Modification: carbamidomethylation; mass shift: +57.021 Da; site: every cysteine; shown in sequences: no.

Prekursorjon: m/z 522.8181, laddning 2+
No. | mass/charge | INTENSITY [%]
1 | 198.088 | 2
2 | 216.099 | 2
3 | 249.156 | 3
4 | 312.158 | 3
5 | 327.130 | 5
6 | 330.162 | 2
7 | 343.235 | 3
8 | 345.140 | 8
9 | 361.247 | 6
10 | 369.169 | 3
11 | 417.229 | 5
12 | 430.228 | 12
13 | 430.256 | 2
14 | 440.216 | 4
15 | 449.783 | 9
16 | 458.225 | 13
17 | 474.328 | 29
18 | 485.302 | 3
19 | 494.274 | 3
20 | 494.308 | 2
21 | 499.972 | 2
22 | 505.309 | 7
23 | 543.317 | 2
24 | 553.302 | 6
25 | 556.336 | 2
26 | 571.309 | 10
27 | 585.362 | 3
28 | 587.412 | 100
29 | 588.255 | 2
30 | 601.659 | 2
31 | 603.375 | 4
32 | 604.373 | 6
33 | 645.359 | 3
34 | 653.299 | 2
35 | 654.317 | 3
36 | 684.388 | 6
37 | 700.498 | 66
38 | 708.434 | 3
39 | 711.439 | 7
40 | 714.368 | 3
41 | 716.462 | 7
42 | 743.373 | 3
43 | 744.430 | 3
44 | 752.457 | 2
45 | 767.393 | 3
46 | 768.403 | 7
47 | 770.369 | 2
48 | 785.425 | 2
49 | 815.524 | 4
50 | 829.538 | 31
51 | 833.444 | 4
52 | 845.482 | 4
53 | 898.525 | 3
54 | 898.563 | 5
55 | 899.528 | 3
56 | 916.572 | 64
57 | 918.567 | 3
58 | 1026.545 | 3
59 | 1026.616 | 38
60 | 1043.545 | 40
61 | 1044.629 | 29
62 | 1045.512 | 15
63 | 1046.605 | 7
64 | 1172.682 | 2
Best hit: GASEIILK(hib)K 60%; alternatively GASEILLK(hib)K 25%
I/L variants: identical fragment masses.
Peaks accounted for, taking the likeliest candidate: 198.088 b3-H2O, 216.099 b3, 327.130 b4-H2O, 343.235 y2-H2O, 345.140 b4, 361.247 y2, 430.228 a5, 440.216 b5-H2O, 449.783 y7-H2O²⁺, 458.225 b5, 474.328 y3, 485.302 y8-H2O²⁺, 494.308 y8²⁺, 543.317 a6, 553.302 b6-H2O, 571.309 b6, 587.412 y4, 684.388 b7, 700.498 y5, 829.538 y6, 898.525 b8, 898.563 y7-H2O, 899.528 b8+i, 916.572 y7, 1044.629 precursor

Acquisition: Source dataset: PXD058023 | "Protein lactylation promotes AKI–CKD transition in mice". Species sampled: Mus musculus. Recorded for this sample: material: kidney. Enzyme used for proteolysis: trypsin. The spectra were recorded on timsTOF Pro. Charge deconvolution was applied to those fragments whose charge was readable.